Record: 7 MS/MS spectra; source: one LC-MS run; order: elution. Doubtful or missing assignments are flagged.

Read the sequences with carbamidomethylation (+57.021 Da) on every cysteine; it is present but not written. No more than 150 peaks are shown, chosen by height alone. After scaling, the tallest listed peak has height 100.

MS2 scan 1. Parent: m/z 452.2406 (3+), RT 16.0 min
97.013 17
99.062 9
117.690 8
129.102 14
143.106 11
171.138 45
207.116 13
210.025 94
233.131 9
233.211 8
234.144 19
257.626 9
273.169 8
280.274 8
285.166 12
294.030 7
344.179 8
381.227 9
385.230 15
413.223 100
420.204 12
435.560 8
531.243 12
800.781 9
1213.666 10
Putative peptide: RQQPPTVQGESK
Estimated confidence: fairly high
Chemical formula: C56H95N19O20
Protein: Y-box-binding protein 2-B (ybx2-b, P45441)
Assignments: y1-H2O 129.102; b3^2+ 207.116; y2 234.144; b2 285.166; a3 385.230; b3 413.223; y4 420.204; y5-NH3 531.243

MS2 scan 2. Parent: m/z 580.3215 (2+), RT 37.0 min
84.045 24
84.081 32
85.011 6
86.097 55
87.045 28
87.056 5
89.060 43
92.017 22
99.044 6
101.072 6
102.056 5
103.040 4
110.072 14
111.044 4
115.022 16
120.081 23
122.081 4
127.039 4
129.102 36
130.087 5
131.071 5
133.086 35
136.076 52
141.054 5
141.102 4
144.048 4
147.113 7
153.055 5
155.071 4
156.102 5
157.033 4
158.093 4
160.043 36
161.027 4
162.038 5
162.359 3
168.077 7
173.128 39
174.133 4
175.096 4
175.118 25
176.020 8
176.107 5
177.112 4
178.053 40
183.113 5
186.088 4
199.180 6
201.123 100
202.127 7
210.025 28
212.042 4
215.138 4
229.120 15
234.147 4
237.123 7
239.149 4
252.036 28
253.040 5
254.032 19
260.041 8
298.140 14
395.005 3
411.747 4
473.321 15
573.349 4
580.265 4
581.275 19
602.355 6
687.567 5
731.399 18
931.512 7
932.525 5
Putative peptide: DISLEEGLKR
Estimated confidence: low
Assignments: imm E-H2O 84.045; imm K-NH3 84.081; imm L/I 86.097; imm E 102.056; y1-NH3 158.093; y1 175.118; a2 201.123; a2 M+1 202.127; b2 229.120; b3-H2O 298.140; y4 473.321; y5 602.355; y6 731.399; y8 931.512

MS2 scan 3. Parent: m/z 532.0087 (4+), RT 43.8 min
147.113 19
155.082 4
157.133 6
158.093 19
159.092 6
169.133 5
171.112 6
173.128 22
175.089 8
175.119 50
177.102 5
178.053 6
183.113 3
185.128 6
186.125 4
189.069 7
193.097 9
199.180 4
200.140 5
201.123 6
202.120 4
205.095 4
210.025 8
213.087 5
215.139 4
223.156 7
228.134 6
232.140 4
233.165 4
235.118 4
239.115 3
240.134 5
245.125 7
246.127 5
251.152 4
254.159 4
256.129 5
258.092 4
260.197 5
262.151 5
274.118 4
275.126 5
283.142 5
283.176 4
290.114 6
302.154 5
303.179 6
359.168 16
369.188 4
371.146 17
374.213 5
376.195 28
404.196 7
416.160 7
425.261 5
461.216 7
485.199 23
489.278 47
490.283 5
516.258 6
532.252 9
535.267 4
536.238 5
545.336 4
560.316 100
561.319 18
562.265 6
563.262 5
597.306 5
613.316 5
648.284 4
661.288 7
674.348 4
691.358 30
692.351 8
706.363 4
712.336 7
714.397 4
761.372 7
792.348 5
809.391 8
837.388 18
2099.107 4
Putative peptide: MGLNFHHPGTDNIMALNSR
Estimated confidence: high
Chemical formula: C90H141N29O27S2
Protein: RRM domain-containing protein (cpeb3.S, A0A974CC49)
Assignments: PG internal 155.082; AL-CO internal 157.133; y1-NH3 158.093; GL internal 171.112; y1 175.119; AL internal 185.128; b2 189.069; LN-CO internal 200.140; LN internal 228.134; HP internal 235.118; y2-NH3 245.125; PGT internal 256.129; y2 262.151; HH internal 275.126; b3 302.154; y3-NH3 359.168; y3 376.195; PGTDN internal 485.199; y4 489.278; y4 M+1 490.283; NFHH internal 536.238; y5 560.316; y5 M+1 561.319; b12^2+ 661.288; y6 691.358; a7 809.391; b7 837.388

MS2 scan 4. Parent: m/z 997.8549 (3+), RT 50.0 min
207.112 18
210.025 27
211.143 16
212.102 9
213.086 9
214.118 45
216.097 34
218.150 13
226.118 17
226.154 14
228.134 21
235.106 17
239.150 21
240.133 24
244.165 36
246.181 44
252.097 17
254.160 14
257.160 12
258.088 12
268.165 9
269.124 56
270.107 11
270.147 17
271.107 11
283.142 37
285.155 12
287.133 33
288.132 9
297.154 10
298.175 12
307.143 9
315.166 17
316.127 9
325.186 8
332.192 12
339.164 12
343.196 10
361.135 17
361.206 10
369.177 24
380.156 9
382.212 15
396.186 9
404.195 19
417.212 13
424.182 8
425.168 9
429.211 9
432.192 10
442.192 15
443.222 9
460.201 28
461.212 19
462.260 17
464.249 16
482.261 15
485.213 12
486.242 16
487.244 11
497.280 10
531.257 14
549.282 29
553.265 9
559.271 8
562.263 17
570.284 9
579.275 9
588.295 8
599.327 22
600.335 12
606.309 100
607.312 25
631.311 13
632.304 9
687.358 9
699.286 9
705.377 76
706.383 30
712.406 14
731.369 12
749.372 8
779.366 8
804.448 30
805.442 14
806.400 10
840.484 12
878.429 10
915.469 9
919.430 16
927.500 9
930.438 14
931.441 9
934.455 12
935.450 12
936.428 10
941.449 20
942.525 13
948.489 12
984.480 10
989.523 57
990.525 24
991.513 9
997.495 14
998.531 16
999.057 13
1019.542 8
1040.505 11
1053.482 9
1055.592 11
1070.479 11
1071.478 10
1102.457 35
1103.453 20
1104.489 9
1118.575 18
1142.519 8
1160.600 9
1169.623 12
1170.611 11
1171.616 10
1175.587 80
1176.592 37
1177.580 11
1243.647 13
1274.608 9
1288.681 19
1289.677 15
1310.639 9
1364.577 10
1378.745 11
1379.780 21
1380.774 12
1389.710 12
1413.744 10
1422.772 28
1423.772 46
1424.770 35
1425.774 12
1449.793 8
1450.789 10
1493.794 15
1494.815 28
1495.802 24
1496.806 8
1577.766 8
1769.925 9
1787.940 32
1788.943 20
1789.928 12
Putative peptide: AQSLSFSQVQKPLSTTLGEGQVVGSTDVK
Estimated confidence: high
Chemical formula: C129H215N35O46
Assignments: y2 246.181; b3-H2O 269.124; b3-NH3 270.107; GQV internal 285.155; b3 287.133; SQV-H2O internal 297.154; PLS internal 298.175; SQV internal 315.166; y3-H2O 343.196; GSTD internal 361.135; y3 361.206; b4-H2O 382.212; SQVQ internal 443.222; y4 462.260; y5 549.282; y12^2+ 588.295; y6 606.309; y6 M+1 607.312; y7-H2O 687.358; y7 705.377; y7 M+1 706.383; y8 804.448; y9-NH3 915.469; b9 948.489; y10 989.523; y10 M+1 990.525; y11 1118.575; y23-H2O^2+ 1170.611; y12 1175.587; y12 M+1 1176.592; y13 1288.681; y13 M+1 1289.677; y14 1389.710; y18-H2O 1769.925; y18 1787.940; y18 M+1 1788.943

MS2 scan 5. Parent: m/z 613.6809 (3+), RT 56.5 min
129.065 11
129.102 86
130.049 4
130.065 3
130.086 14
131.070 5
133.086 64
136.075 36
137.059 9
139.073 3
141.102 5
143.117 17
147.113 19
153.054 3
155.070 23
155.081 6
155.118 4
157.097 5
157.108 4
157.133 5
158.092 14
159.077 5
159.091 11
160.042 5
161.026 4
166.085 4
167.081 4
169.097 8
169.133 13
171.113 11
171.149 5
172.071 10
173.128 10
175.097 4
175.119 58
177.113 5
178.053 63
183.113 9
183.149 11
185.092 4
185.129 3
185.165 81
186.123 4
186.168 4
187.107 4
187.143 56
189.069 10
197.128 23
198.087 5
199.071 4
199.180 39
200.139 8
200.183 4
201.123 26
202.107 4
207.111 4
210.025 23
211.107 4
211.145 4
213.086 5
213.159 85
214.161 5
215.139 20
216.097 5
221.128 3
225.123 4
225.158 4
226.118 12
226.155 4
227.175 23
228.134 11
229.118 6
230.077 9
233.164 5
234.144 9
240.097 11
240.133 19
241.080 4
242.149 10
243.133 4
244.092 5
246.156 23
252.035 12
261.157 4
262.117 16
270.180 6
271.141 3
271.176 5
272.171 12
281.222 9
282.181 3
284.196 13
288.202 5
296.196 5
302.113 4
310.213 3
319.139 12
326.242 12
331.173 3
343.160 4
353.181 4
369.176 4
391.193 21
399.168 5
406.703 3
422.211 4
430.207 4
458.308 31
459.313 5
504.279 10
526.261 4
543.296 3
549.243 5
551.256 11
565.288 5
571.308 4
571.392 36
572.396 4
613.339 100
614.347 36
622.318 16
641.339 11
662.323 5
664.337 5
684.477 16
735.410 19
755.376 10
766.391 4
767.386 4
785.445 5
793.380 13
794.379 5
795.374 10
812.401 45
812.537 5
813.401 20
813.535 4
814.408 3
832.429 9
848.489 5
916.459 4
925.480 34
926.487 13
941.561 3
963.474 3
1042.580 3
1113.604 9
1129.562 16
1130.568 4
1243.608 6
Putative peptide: unknown

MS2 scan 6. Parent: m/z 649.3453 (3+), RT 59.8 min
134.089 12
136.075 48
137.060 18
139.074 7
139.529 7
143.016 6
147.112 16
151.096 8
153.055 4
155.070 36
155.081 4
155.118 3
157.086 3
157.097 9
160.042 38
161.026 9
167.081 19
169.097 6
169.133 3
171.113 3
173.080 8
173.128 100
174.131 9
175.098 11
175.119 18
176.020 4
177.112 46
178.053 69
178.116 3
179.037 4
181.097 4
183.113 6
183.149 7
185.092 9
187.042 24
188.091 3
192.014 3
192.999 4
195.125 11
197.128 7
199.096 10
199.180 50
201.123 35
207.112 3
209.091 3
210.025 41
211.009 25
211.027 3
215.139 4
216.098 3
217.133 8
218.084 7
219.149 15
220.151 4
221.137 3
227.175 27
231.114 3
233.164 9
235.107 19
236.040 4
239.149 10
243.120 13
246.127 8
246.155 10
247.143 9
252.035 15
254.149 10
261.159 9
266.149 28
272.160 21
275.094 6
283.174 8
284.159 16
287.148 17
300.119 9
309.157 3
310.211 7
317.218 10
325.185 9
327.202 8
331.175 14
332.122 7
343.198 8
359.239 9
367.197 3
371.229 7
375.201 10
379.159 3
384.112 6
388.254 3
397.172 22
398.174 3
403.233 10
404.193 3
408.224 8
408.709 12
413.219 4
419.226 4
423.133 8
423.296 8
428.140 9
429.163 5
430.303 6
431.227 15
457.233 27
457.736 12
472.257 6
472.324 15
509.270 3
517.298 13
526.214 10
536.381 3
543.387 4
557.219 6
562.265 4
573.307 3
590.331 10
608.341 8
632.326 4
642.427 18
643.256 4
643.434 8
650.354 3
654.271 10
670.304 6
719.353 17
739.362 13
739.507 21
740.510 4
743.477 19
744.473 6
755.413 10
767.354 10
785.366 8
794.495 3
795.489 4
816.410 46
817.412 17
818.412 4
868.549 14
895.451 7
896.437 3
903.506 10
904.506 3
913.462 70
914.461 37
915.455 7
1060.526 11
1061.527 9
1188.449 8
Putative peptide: IIKMYEVRPDPSGAEIK
Estimated confidence: medium
Next best: IIKMYEVRPPDSGAEIK - very low
These differ by one swap of neighbours.
Assignments for the leading candidate: imm Y 136.075; y1 147.112; b3-H2O^2+ 169.133; y3^2+ 195.125; a2 199.180; SGA internal 216.098; b2 227.175; DPS internal 300.119; y3-H2O 371.229; PDPS internal 397.172; PDPS internal M+1 398.174; y8^2+ 408.709; y9^2+ 457.233; y9^2+ M+1 457.736; y5 517.298; y8 816.410; y8 M+1 817.412; y8 M+2 818.412; y9-H2O 895.451; y9-NH3 896.437; y9 913.462; y9 M+1 914.461

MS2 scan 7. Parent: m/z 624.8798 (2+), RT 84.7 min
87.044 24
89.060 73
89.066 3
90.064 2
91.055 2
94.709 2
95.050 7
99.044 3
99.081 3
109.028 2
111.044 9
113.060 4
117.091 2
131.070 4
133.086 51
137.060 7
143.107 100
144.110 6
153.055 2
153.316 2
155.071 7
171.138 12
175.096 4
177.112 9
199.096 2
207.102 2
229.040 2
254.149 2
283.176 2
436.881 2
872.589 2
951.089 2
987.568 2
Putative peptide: unassigned

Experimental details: Taxon: Xenopus laevis. The study isolates L-bodies, RNA-protein condensates involved in RNA localization in Xenopus oocytes, and characterizes their proteome. Cross-linked stage II oocyte lysate was separated by size-exclusion chromatography, and void-volume fraction pools were immunoprecipitated with antibodies against an hnRNP protein or Staufen, or with control IgG, for LC-MS/MS. Recorded for this sample: material: oocyte lysate, cross-linked, size-exclusion void-volume fractions; time: stage II oocyte. Protease: trypsin. MS used: Q Exactive.